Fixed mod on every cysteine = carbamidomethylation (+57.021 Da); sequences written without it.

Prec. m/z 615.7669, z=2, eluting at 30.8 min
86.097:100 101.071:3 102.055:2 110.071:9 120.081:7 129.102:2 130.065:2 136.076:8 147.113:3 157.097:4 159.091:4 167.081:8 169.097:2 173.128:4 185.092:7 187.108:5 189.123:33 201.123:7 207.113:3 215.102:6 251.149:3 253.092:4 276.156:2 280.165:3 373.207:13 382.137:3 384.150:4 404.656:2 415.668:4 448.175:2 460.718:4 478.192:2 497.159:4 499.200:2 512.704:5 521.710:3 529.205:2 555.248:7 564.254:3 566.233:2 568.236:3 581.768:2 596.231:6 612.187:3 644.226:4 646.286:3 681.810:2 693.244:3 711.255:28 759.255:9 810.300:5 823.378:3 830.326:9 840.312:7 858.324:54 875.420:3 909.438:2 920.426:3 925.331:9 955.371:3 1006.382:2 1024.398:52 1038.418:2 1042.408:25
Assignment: VDDEHDFPSLG, probability 99%
Monoisotopic mass: 1229.5200 Da
Precursor error: -0.6 ppm
Bond coverage: 7 of 10
From protein: Hyaluronan/mRNA-binding protein domain-containing protein (NEZAVI_LOCUS3838, A0A9P0E978)
Protein's organism: Nezara viridula
What each peak is: 189.12 -> y2 | 276.16 -> y3 | 373.21 -> y4 | 566.23 -> y10²⁺ | 215.10 -> b2 | 596.23 -> b5 | 711.26 -> b6 | 858.32 -> b7 | 955.37 -> b8 | 478.19 -> b8²⁺ | 1042.41 -> b9 | 521.71 -> b9²⁺ | 693.24 -> b6-H2O | 840.31 -> b7-H2O | 1024.40 -> b9-H2O | 512.70 -> b9-H2O²⁺ | 187.11 -> a2 | 568.24 -> a5 | 830.33 -> a7 | 157.10 -> internal PS-CO | 167.08 -> internal PS-H2O | 173.13 -> internal SL-CO | 185.09 -> internal PS | 201.12 -> internal SL | 253.09 -> internal HD | 382.14 -> internal DEH | 497.16 -> internal DDEH | 529.21 -> internal EHDF | 86.10 -> imm(L/I) | 102.06 -> imm(E) | 110.07 -> imm(H) | 120.08 -> imm(F)

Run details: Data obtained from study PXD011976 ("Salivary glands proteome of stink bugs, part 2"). Organism: Nezara viridula. Conditions of this sample: material: salivary glands; sex and stage: mature female; extract: soluble protein extract, trypsin digest. Proteins were cut into peptides with trypsin. MS used: Q Exactive Plus.